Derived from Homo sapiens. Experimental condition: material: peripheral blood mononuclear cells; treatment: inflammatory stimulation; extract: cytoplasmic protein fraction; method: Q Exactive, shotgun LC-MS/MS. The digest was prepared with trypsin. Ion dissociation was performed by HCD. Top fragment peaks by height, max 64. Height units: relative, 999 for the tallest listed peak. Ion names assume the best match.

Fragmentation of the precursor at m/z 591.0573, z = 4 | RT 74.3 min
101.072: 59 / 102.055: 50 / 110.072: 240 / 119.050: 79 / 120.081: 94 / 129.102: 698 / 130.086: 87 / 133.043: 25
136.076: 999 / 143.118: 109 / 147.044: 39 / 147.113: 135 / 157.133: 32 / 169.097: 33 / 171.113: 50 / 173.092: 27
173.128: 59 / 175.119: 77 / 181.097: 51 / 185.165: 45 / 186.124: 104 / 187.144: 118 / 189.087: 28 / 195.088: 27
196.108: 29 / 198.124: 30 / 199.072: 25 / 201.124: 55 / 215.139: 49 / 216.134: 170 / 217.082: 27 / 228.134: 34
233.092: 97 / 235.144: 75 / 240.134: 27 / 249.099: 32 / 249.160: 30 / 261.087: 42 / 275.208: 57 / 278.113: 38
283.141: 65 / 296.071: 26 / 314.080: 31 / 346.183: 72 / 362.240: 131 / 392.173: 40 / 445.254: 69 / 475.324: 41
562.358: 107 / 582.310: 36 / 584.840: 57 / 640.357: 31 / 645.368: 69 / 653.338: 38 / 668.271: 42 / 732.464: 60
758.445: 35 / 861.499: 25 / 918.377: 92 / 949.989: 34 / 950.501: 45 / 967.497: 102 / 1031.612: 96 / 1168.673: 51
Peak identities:
mz,ion
147.113,y1 +K
275.208,y2 +K
362.240,y3 +S
475.324,y4 +I
562.358,y5 +S
732.464,y7 +GL
861.499,y8 +E
1031.612,y10 +GL
1168.673,y11 +H
584.840,y11++
949.989,y18++
278.113,b2 +YN
129.102,y1-H2O
130.086,y1-NH3
640.357,y12-NH3++
261.087,b2-NH3
143.118,int(AV-CO)
171.113,int(AV)
173.092,int(TA)
173.128,int(LS-CO)
186.124,int(GK)
189.087,int(SE-CO)
195.088,int(HG)
198.124,int(KS-H2O)
199.072,int(SE-H2O)
201.124,int(LS)
216.134,int(KS)
217.082,int(SE)
228.134,int(VQ)
101.072,imm Q
102.055,imm E
110.072,imm H
136.076,imm Y
Peptide: YNGKSEDTAVQHGLEGLSISKK - 99%
Modified residues: none
Mass error: +1.2 ppm
Matched intensity: 69%
Protein match: Interferon-induced protein with tetratricopeptide repeats 3 (IFIT3, O14879)
Taxon: Homo sapiens